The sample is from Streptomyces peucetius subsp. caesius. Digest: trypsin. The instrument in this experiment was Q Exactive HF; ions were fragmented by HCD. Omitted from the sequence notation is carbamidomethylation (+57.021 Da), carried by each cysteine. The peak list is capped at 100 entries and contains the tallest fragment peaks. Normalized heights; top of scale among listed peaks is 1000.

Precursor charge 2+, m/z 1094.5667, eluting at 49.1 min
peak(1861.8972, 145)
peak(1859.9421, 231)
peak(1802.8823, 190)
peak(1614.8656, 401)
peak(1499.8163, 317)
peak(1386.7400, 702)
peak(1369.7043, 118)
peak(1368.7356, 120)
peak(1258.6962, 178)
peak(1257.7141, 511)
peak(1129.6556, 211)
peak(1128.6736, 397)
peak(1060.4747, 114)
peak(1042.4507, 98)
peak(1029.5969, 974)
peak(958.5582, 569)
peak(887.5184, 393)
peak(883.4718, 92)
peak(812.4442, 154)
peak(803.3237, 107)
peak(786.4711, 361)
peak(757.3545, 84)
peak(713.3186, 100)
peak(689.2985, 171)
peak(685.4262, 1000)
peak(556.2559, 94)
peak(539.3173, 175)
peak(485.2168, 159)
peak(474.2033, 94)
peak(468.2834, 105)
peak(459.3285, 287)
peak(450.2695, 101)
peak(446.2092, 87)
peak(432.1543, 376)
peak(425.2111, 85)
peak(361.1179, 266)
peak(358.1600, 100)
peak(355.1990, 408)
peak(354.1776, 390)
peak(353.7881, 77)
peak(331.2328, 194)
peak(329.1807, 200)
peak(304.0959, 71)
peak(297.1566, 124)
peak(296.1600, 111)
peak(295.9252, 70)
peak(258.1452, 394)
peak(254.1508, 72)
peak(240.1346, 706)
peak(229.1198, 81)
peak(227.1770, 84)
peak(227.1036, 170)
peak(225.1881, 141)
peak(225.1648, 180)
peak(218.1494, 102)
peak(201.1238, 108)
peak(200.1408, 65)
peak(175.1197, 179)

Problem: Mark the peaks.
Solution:
200.1408 y2-H2O
201.1238 y2-NH3
218.1494 y2
227.1036 int. PE
229.1198 int. DI
240.1346 b3-H2O
258.1452 b3
304.0959 int. GMD
329.1807 b4
331.2328 y3
355.1990 int. PEK
358.1600 int. DIE
361.1179 int. GGMD
425.2111 b6-H2O
459.3285 y4
468.2834 int. PEKL
539.3173 int. PEKLA
556.2559 b7-H2O
685.4262 y6
689.2985 b8
786.4711 y7
887.5184 y8
958.5582 y9
1029.5969 y10
1042.4507 b11-H2O
1060.4747 b11
1128.6736 y11
1257.7141 y12
1368.7356 y13-H2O
1369.7043 y13-NH3
1386.7400 y13
1499.8163 y14
1614.8656 y15
1859.9421 y18

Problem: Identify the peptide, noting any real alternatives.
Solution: ASVAGGMDIEEVAATTPEKLAK
Estimated probability: 0.99
Also possible: nothing close

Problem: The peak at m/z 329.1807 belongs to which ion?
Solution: The ion at m/z 329.1807 is b4, corresponding to the first 4 residues (ASVA), charge 1+.

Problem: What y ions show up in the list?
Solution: y2, y3, y4, y6, y7, y8, y9, y10, y11, y12, y13, y14, y15 and y18.

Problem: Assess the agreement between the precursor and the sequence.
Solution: Referenced to the computed m/z of 1094.5619, the error is +4.4 ppm.

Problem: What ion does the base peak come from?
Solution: The peak at m/z 685.4262 belongs to y6, i.e. the last 6 residues (PEKLAK), charge 1+.